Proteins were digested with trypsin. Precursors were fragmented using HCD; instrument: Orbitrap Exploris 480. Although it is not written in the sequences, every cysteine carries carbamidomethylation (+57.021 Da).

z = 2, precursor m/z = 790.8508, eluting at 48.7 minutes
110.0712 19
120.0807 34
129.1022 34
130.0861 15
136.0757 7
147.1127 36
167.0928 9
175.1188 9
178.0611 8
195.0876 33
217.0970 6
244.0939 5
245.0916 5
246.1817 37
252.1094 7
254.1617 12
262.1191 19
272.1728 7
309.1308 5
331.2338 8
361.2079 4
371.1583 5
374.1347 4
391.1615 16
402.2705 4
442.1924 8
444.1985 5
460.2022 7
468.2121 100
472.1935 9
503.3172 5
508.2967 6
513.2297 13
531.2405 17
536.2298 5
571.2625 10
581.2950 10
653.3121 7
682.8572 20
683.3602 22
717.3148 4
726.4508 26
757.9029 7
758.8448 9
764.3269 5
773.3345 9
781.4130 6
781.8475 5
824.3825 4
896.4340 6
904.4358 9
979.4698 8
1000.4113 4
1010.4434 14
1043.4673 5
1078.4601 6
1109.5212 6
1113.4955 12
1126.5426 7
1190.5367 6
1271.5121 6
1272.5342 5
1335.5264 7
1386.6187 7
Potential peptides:
#1 FNEFM[Oxidation]DKYEDVK - 99%
Formula: C71H101N15O24S
Monoisotopic mass: 1579.6865 Da
Precursor mass error: +0.4 ppm
Share of listed intensity explained: 38%
Bond coverage: 10 of 11
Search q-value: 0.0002
Neutral mass: 1579.687 Da
Assignments: {"147.11": "y1", "246.18": "y2", "361.21": "y3", "653.31": "y5", "781.41": "y6", "896.43": "y7", "1043.47": "y8", "1190.54": "y9", "717.31": "y11²⁺", "262.12": "b2", "391.16": "b3", "1335.53": "b10", "129.10": "y1-H2O", "130.09": "y1-NH3", "979.47": "y8-CH4SO", "513.23": "y8-H2O²⁺", "1126.54": "y9-CH4SO", "245.09": "b2-NH3", "374.13": "b3-NH3", "1271.51": "b10-CH4SO", "781.85": "prec-H2O²⁺", "120.08": "Imm-F", "136.08": "Imm-Y"}